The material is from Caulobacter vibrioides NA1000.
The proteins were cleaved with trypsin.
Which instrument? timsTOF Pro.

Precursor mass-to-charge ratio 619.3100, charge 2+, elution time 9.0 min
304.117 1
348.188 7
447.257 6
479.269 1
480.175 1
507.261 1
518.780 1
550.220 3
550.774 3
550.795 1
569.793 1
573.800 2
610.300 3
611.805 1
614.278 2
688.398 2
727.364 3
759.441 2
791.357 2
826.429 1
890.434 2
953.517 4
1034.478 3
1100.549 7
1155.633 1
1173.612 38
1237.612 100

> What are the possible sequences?
* HM(+15.99)GHAGAIVSGGK, probability 99%

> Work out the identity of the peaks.
348.188 y4
447.257 y5
518.780 y12-64^2+
550.220 b5
550.774 y12^2+
610.300 prec-18^2+
614.278 b7-64
688.398 y8
727.364 b8-64
759.441 y9
791.357 b8
826.429 b9-64
890.434 b9
953.517 y11
1034.478 b11
1100.549 y12
1237.612 prec